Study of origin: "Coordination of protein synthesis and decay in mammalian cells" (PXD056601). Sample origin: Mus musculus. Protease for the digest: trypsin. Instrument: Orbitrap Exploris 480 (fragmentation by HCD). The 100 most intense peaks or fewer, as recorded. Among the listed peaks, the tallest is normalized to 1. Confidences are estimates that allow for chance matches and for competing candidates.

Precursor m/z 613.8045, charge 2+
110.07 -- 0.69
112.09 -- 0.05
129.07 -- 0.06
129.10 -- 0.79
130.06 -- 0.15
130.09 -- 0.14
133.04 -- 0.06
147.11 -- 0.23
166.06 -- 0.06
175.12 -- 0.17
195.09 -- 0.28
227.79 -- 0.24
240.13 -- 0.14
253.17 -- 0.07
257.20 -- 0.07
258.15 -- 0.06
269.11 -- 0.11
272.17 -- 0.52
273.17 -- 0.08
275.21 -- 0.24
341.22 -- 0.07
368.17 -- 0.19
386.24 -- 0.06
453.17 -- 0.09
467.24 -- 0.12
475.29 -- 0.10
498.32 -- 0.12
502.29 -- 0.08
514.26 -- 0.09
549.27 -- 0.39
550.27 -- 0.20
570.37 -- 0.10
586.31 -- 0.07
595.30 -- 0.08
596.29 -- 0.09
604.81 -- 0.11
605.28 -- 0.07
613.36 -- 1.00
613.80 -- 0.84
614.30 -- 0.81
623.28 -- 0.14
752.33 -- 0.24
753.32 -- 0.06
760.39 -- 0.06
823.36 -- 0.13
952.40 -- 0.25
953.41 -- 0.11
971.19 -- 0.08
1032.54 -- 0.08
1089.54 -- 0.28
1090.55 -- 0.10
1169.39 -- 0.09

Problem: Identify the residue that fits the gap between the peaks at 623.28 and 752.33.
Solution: With a residue mass of 129.04, glutamate (E) matches the gap of 129.05.

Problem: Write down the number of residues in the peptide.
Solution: A total of 11 residues.

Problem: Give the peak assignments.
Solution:
- immonium H, 110.07
- y1-H2O, 129.10
- y1-NH3, 130.09
- y1, 147.11
- b2, 195.09
- EK-H2O internal, 240.13
- y2-H2O, 257.20
- EK internal, 258.15
- y2, 275.21
- y3-H2O, 386.24
- b4, 453.17
- y4, 475.29
- y5-H2O, 586.31
- precursor-H2O 2+, 604.81
- b6-H2O, 605.28
- precursor 2+, 613.80
- precursor 2+ iso1, 614.30
- b6, 623.28
- b7, 752.33
- b8, 823.36
- b9, 952.40
- b9 iso1, 953.41
- y9, 1032.54
- y10, 1089.54
- y10 iso1, 1090.55

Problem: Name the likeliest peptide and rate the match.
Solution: HGEEGIEAEKK
Confidence: confident, 99%

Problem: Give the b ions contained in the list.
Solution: b2, b4, b6, b7, b8 and b9.